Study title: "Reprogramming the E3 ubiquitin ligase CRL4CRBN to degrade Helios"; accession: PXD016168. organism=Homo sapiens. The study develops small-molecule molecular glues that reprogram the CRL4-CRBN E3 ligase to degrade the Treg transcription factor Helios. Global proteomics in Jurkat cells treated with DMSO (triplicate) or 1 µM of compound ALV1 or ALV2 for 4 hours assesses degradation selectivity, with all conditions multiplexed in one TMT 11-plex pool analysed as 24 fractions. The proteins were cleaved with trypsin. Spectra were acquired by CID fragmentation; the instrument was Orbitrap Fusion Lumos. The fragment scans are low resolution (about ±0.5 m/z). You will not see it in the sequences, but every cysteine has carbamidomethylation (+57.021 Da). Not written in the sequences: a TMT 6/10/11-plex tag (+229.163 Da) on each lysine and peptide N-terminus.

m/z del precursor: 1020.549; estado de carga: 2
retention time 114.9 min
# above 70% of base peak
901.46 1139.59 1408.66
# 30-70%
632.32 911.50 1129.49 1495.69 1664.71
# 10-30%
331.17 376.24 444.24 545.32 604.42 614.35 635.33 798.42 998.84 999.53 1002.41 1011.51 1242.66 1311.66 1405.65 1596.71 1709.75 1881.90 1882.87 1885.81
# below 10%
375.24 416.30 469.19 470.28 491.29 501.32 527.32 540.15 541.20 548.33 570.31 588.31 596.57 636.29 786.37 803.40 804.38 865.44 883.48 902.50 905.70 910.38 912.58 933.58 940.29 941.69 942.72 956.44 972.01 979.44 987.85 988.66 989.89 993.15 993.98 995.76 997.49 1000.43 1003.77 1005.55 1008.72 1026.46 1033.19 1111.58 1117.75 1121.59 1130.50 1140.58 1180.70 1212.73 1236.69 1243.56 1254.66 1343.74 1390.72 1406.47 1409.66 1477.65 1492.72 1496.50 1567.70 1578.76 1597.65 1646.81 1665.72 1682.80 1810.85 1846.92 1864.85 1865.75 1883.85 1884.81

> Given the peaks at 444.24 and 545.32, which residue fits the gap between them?
The gap comes to 101.08. The residue that fits is threonine (T), residue mass 101.05.

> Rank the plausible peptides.
TLTSPGDLDIYSGDK
Probability: 99%

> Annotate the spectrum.
mz,ion
376.24,y1
491.29,y2
548.33,y3
635.33,y4
798.42,y5
911.50,y6
1026.46,y7
1139.59,y8
570.31,y8(2+)
1254.66,y9
1311.66,y10
1408.66,y11
1495.69,y12
1596.71,y13
1709.75,y14
331.17,b1
444.24,b2
545.32,b3
632.32,b4
786.37,b6
901.46,b7
1129.49,b9
1242.66,b10
1405.65,b11
1492.72,b12
1664.71,b14
1121.59,y8-18
1390.72,y11-18
1477.65,y12-18
1578.76,y13-18
527.32,b3-18
614.35,b4-18
883.48,b7-18
1111.58,b9-18
1646.81,b14-18
416.30,a2
604.42,a4
1011.51,prec-18(2+)
636.29,y4+i
902.50,b7+i
912.58,y6+i
1130.50,b9+i
1140.58,y8+i
1243.56,b10+i
1406.47,b11+i
1409.66,y11+i
1496.50,y12+i
1597.65,y13+i
1665.72,b14+i

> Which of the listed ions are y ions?
y1, y2, y3, y4, y5, y6, y7, y8, y9, y10, y11, y12, y13 and y14.

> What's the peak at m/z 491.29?
m/z 491.29 is identified as y2, representing the last 2 residues (DK), charge 1+.

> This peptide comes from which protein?
Coiled-coil domain-containing protein 138 (CCDC138, Q96M89), residues 46 to 60.

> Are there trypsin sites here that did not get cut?
The peptide contains none.